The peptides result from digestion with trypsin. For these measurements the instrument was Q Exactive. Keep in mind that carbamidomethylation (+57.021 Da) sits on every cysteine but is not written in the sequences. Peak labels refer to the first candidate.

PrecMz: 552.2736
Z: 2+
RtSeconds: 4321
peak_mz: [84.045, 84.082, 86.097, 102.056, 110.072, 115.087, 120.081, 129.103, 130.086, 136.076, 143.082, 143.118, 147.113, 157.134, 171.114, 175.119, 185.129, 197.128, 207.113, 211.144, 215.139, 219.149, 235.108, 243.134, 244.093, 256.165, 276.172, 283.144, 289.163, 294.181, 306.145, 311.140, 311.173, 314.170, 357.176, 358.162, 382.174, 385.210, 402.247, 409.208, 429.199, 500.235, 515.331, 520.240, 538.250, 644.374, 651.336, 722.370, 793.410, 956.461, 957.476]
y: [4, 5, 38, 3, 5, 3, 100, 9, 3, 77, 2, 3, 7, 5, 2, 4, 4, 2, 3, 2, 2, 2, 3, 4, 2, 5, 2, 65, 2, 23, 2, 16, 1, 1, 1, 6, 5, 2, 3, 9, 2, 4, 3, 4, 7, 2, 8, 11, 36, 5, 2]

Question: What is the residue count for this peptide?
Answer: 9 residues long.

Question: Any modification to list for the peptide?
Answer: No reportable modification.

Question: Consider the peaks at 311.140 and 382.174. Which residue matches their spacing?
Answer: gap=71.034; residue=alanine (A); residue mass=71.037

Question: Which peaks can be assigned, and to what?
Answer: 84.045 [imm E-H2O], 84.082 [imm K-NH3], 86.097 [imm L/I], 102.056 [imm E], 115.087 [internal-AA-CO], 120.081 [imm F], 129.103 [y1-H2O], 130.086 [y1-NH3], 136.076 [imm Y], 143.082 [internal-AA], 147.113 [y1], 157.134 [internal-AL-CO], 185.129 [internal-AL], 207.113 [internal-YA-CO], 215.139 [internal-LE-CO], 235.108 [internal-YA], 243.134 [internal-LE], 256.165 [internal-AAL], 276.172 [y2-H2O], 283.144 [a2], 294.181 [y2], 306.145 [internal-YAA], 311.140 [b2], 314.170 [internal-ALE], 358.162 [internal-LED], 382.174 [b3], 385.210 [internal-AALE], 409.208 [y3], 429.199 [internal-ALED], 520.240 [y4-H2O], 538.250 [y4], 651.336 [y5], 722.370 [y6], 793.410 [y7]

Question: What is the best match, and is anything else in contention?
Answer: FYAALEDFK
Confidence in the match: near certain, 99%
Next best: n/a

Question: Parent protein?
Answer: Vitamin B12-dependent ribonucleotide reductase (Pden_0951, A1B0L8), residues 56 to 64.

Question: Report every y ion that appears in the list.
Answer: y1, y2, y3, y4, y5, y6 and y7.